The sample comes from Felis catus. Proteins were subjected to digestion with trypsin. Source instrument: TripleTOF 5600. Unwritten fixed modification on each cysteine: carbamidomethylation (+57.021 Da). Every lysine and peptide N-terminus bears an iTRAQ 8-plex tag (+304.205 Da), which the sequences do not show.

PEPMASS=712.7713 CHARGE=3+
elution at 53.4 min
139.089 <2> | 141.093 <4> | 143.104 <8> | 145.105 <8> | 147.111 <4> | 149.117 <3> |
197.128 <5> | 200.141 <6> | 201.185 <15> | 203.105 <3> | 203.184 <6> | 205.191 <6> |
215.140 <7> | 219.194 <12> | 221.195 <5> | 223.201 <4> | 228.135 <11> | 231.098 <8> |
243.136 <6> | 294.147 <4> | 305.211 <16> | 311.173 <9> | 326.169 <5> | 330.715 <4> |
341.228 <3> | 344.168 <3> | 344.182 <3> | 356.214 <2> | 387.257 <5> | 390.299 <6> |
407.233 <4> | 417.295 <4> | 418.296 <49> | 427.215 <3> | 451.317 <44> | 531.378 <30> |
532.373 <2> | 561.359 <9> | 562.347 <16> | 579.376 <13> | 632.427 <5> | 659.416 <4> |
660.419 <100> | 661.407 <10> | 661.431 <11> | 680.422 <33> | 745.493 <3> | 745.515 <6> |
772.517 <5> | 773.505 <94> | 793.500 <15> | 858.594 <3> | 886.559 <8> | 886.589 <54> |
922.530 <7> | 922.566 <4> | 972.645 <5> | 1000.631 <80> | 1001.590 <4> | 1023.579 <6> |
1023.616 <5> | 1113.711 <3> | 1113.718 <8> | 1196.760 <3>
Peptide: IIELLNITELTQK [near certain, 99%]
PTMs: only the fixed ones
Chemical formula: C83[13C]14H170N22[15N]2O28
Error: -5.0 ppm
Intensity explained: 75%
Neutral mass: 2135.292 Da
Stretches of unproven order: T8-E9
Assigned peaks:
b3+: 660.419
b4+: 773.505
b6+: 1000.631
b5+: 886.589
b1+: 418.296
y1+: 451.317
y3+: 680.422
b2+: 531.378
tag ion: 305.211
y2-NH3+: 562.347
y4+: 793.500
y2+: 579.376
internal LN: 228.135
b7+: 1113.718
internal TE: 231.098
internal IT: 215.140
a1+: 390.299
internal LN-CO: 200.141
a4+: 745.515
internal IT-H2O: 197.128
internal ITE-H2O: 326.169
a3+: 632.427
a5+: 858.594
b8-H2O+: 1196.760
internal ITE: 344.182
internal IEL: 356.214